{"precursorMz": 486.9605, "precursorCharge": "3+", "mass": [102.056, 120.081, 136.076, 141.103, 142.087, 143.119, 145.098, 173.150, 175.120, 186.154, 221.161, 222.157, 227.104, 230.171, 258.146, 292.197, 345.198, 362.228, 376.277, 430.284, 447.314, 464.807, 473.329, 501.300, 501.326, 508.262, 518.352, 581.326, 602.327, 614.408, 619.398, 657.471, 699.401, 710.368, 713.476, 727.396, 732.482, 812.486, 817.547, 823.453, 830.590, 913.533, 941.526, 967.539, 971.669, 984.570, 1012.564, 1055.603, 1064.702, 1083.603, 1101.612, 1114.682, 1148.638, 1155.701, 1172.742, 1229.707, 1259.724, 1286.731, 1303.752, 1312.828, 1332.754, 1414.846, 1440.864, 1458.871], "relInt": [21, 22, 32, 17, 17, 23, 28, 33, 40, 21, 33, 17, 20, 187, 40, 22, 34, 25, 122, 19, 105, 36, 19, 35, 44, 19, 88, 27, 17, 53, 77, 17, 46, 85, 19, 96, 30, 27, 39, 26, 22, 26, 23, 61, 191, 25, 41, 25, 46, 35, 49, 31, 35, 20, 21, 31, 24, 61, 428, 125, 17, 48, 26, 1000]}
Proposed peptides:
  (tmt)-DRPELTAAK(tmt) [0.99]
Monoisotopic mass: 1457.8608 Da
Error: -0.8 ppm
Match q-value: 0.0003
Protein match: Electron transfer flavoprotein subunit alpha (fixB, Q0KDF9)
Peptide ends: one end was not made by the enzyme
Residues the ladder does not order: P3-E4
Annotated peaks:
  102.056 immonium E
  230.171 whole tag
  345.198 b1
  376.277 y1
  430.284 y2-NH3
  447.314 y2
  501.300 b2
  501.326 y3-NH3
  518.352 y3
  581.326 b3-NH3
  619.398 y4
  699.401 a4
  710.368 b4-NH3
  727.396 b4
  732.482 y5
  823.453 b5-NH3
  913.533 a6
  941.526 b6
  984.570 a7
  1012.564 b7
  1055.603 a8
  1083.603 b8
  1114.682 y8
  1458.871 precursor

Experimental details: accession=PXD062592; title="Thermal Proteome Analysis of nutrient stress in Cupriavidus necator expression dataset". Species sampled: Cupriavidus necator H16. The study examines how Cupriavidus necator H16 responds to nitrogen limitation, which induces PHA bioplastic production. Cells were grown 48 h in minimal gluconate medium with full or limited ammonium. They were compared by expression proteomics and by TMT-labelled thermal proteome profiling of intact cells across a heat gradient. Sample conditions: strain: H16; material: cells. Digestion was done with trypsin. Instrument of acquisition: Q Exactive. Fragments with a clear isotope pattern were recalculated as singly charged ions.